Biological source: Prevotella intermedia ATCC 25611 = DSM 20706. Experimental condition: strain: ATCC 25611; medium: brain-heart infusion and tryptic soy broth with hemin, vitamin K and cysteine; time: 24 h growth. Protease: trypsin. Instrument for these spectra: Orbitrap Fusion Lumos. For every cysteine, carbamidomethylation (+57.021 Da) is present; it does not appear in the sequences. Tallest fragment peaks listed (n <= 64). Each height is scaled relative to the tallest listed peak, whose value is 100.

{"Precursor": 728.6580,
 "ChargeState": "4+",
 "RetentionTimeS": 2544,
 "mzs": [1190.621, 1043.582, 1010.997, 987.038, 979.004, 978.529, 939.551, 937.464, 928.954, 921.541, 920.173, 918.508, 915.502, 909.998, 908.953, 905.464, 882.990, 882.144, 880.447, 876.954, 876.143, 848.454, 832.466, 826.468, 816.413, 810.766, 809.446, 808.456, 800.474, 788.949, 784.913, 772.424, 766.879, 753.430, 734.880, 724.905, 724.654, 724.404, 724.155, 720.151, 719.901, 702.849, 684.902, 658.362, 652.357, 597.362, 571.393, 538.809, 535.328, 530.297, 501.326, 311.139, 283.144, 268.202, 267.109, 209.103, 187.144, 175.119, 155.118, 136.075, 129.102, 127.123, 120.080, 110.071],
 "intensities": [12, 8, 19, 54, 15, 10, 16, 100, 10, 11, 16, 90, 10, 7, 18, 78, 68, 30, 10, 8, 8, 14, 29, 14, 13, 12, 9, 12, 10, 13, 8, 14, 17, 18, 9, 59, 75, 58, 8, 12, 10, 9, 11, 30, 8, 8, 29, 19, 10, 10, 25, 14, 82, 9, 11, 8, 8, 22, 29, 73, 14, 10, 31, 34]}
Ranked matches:
1. (+26.02)-KLTLDGATIHATSAHGLENRIDGLIIR [low, 45%]
Neutral mass: 2910.603 Da
Fragment matches: y1 = 175.119, y5 = 571.393, y9 2+ = 535.328, y12 2+ = 684.902, y13 2+ = 753.430, y14 2+ = 788.949, y15 2+ = 832.466, y16 2+ = 882.990, y17 2+ = 918.508, y18 2+ = 987.038, y18 3+ = 658.362, y19 2+ = 1043.582, y23 3+ = 810.766, y24 3+ = 848.454, y25 3+ = 882.144, b1 = 155.118, b2 = 268.202, b5 = 597.362, b8 = 826.468, b9 = 939.551, b10 2+ = 538.809, b19 2+ = 979.004, y17-NH3 2+ = 909.998, y18-NH3 2+ = 978.529, b8-H2O = 808.456, b8-NH3 = 809.446, b9-H2O = 921.541, b10-NH3 2+ = 530.297, b23-H2O 2+ = 1190.621, a1 = 127.123, precursor-H2O 4+ = 724.155, precursor-NH3 4+ = 724.404, int HA = 209.103, immonium H = 110.071, precursor-NH3 4+ 13C = 724.654, precursor-NH3 4+ 13C2 = 724.905